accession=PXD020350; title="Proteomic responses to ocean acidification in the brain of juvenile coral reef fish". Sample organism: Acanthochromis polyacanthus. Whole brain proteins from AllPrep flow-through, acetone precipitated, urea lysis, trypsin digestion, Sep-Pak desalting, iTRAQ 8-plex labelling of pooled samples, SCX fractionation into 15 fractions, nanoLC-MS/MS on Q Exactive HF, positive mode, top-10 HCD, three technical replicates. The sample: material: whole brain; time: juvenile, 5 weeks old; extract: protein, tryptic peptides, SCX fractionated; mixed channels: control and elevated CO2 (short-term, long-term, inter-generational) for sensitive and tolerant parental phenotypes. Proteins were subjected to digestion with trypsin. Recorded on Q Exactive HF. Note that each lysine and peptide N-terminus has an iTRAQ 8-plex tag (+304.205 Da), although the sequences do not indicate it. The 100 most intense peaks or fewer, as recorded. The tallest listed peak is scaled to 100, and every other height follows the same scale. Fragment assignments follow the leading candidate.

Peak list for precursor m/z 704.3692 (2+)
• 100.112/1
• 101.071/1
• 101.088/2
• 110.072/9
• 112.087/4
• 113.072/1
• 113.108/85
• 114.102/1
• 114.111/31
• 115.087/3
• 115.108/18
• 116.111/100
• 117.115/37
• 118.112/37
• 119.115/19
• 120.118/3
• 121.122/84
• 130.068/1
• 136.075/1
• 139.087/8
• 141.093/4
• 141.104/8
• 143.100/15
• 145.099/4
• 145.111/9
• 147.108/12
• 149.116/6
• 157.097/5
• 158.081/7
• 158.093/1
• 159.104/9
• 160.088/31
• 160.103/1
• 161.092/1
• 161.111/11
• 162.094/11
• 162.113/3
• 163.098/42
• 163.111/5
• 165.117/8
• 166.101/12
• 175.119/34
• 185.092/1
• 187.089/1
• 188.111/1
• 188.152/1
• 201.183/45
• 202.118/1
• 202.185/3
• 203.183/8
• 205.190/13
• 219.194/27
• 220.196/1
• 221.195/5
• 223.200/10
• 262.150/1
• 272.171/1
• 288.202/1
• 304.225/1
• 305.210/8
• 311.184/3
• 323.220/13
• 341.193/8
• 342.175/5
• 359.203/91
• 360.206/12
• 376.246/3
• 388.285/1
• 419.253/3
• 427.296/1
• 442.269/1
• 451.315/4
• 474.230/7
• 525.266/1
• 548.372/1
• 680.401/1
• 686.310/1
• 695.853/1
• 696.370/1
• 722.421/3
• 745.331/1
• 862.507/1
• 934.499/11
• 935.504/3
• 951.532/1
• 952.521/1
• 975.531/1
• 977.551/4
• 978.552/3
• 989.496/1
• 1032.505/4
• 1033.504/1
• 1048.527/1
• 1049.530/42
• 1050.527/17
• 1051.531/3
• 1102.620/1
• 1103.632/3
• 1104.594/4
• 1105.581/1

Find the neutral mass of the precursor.
By the relation M = (m/z − 1.00728) × 2, M is 1406.724 Da.

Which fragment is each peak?
175.119 -> y1 +R, 262.150 -> y2 +S, 359.203 -> y3 +P, 474.230 -> y4 +D, 686.310 -> y6 +PD, 419.253 -> b1 +N, 722.421 -> b3 +FR, 934.499 -> b5 +PD, 1049.530 -> b6 +D, 525.266 -> b6^2, 158.093 -> y1-NH3, 341.193 -> y3-H2O, 342.175 -> y3-NH3, 1032.505 -> b6-NH3, 695.853 -> precursor-NH3^2, 112.087 -> immonium R-NH3, 305.210 -> cleaved tag, 113.108 -> tag reporter, 114.102 -> tag reporter, 114.111 -> tag reporter, 115.108 -> tag reporter, 116.111 -> tag reporter, 117.115 -> tag reporter, 118.112 -> tag reporter, 119.115 -> tag reporter, 120.118 -> tag reporter, 121.122 -> tag reporter, 360.206 -> y3 13C, 935.504 -> b5 13C, 1033.504 -> b6-NH3 13C, 1050.527 -> b6 13C, 1051.531 -> b6 13C2

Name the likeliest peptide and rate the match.
NFRPDDPSR
Est. probability: 0.99